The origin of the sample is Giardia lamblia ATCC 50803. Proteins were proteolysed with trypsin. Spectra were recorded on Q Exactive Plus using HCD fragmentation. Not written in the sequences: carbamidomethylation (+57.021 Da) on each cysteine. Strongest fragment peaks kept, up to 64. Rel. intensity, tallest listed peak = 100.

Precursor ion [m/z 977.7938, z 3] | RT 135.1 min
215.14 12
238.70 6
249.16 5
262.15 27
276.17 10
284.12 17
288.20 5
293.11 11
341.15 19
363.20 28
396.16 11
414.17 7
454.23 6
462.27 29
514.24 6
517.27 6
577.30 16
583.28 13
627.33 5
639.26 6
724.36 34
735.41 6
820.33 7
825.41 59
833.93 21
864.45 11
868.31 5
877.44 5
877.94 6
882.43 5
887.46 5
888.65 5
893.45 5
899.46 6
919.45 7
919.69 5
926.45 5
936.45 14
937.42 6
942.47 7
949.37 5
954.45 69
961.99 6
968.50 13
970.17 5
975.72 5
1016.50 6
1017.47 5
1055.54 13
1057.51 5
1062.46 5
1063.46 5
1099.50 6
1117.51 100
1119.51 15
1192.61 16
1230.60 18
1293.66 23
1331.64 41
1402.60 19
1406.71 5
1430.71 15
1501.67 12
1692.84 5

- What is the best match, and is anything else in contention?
  YSYYGWELGPADVVTLYETFDVSTR (very high, 99%)

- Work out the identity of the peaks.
  276.17	y2
363.20	y3
462.27	y4
577.30	y5
724.36	y6
825.41	y7
954.45	y8
1117.51	y9
1230.60	y10
1331.64	y11
1430.71	y12
414.17	b3
820.33	b6
949.37	b7
1062.46	b8
1402.60	b12
1501.67	b13
936.45	y8-H2O
937.42	y8-NH3
1099.50	y9-H2O
926.45	y17-H2O^2
396.16	b3-H2O
215.14	int TL
284.12	int PAD
293.11	int YE
341.15	int GPAD
1063.46	b8 13C

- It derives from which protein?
  pyruvate dehydrogenase (NADP(+)) (GL50803_00114609, E2RTZ1, Giardia intestinalis), residues 377 to 401.

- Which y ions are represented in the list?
  y2, y3, y4, y5, y6, y7, y8, y9, y10, y11 and y12.

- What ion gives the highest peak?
  m/z 1117.51: y9, the last 9 residues (YETFDVSTR), charge 1+.